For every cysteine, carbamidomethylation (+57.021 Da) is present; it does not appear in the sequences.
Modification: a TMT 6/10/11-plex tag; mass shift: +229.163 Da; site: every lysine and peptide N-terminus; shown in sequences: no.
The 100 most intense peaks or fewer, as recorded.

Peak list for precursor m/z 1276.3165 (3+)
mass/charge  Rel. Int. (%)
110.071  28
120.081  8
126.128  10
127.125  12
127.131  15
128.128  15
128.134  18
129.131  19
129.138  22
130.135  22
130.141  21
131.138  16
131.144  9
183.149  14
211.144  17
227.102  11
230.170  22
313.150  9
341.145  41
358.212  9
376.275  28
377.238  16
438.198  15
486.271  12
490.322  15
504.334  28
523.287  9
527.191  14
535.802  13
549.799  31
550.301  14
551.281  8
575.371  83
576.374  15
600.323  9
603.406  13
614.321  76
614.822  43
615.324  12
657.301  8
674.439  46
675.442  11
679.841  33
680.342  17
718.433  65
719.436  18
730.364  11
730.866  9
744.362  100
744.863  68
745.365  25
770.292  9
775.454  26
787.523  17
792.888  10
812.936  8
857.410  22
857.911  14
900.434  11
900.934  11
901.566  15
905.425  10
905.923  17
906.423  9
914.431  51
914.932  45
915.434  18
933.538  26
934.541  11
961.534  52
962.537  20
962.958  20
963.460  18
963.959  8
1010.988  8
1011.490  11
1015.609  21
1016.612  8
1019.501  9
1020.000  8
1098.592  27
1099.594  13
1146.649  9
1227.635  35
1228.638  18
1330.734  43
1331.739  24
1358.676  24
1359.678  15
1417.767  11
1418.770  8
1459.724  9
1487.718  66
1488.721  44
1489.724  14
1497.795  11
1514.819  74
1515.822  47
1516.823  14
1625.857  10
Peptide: FILDGWHEMEPENPLFQPSPSMNNLVAQK, confident
Mods: only the fixed ones | Mass error: +0.3 ppm | Bonds covered: 26 of 28 | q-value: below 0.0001 | Source protein: Hydroxyacyl-coenzyme A dehydrogenase, mitochondrial (Hadh, Q61425) | Taxon: Mus musculus | Neutral mass: 3825.928 Da | Order not fixed by the main ion series: F16-Q17, P20-S21
Fragment matches:
110.071	imm(H)
120.081	imm(F)
126.128	reporter
127.125	reporter
127.131	reporter
128.128	reporter
128.134	reporter
129.131	reporter
129.138	reporter
130.135	reporter
130.141	reporter
131.138	reporter
131.144	reporter
183.149	int PL-CO
211.144	int PL
227.102	int EP
230.170	cleaved tag
313.150	int QPS
341.145	int PEN
358.212	int PLF
376.275	y1
377.238	b1
438.198	int PENP
486.271	int PLFQ
490.322	b2
504.334	y2
527.191	int HEME
549.799	b7 2+
550.301	b7 2+ isotope
551.281	int PENPL
575.371	y3
576.374	y3 isotope
603.406	b3
614.321	b8 2+
614.822	b8 2+ isotope
615.324	b8 2+ 2nd isotope
657.301	int PSMNNL
674.439	y4
675.442	y4 isotope
679.841	b9 2+
680.342	b9 2+ isotope
718.433	b4
719.436	b4 isotope
744.362	b10 2+
744.863	b10 2+ isotope
745.365	b10 2+ 2nd isotope
775.454	b5
787.523	y5
792.888	b11 2+
812.936	y13-H2O 2+
857.410	b12 2+
857.911	b12 2+ isotope
901.566	y6
905.425	b13-H2O 2+
905.923	b13-NH3 2+
906.423	b13-NH3 2+ isotope
914.431	b13 2+
914.932	b13 2+ isotope
915.434	b13 2+ 2nd isotope
933.538	a6
934.541	a6 isotope
961.534	b6
962.537	b6 isotope
962.958	b14 2+
963.460	b14 2+ isotope
963.959	b14 2+ 2nd isotope
1010.988	b15-NH3 2+
1011.490	b15-NH3 2+ isotope
1015.609	y7
1016.612	y7 isotope
1019.501	b15 2+
1020.000	b15 2+ isotope
1098.592	b7
1099.594	b7 isotope
1146.649	y8
1227.635	b8
1228.638	b8 isotope
1330.734	y10
1331.739	y10 isotope
1358.676	b9
1359.678	b9 isotope
1417.767	y11
1418.770	y11 isotope
1459.724	a10
1487.718	b10
1488.721	b10 isotope
1489.724	b10 2nd isotope
1497.795	y12-NH3
1514.819	y12
1515.822	y12 isotope
1516.823	y12 2nd isotope
1625.857	y13-NH3

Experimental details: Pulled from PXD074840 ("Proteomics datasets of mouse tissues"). Organism(s): Mus musculus. Recorded for this sample: strain: C57BL/6N; sex: male and female mixed in TMT set. Digest: trypsin. Instrument used: Orbitrap Exploris 240. Fragmentation used: HCD.